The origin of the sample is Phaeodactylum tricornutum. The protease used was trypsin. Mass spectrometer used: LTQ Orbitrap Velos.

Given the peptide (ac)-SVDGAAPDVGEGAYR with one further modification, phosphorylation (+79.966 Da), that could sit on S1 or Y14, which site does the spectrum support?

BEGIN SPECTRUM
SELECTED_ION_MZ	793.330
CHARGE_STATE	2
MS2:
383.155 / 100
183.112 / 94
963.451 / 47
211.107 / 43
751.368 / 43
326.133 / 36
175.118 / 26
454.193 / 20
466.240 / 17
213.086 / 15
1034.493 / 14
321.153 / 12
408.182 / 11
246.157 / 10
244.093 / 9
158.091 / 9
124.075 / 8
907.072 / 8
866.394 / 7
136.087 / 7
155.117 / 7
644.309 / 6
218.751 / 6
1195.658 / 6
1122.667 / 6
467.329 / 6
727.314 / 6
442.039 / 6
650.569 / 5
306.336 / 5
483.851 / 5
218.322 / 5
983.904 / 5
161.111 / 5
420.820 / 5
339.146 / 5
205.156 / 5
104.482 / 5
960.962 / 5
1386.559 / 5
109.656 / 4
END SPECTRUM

Answer: S1 ((ac)-S(ph)VDGAAPDVGEGAYR). The modification must be on S1, not on Y14, to fit y4 at 466.240, y7 at 751.368 and y9 at 963.451.

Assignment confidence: 99%
Matched peaks: y1 175.12 | y4 466.24 | y7 751.37 | y8 866.39 | y9 963.45 | y10 1034.49 | y1-NH3 158.09 | y2-NH3 321.15 | b2-H3PO4 211.11 | b3-H3PO4 326.13 | b4-H3PO4 383.16 | b5-H3PO4 454.19 | PD internal 213.09 | DGA internal 244.09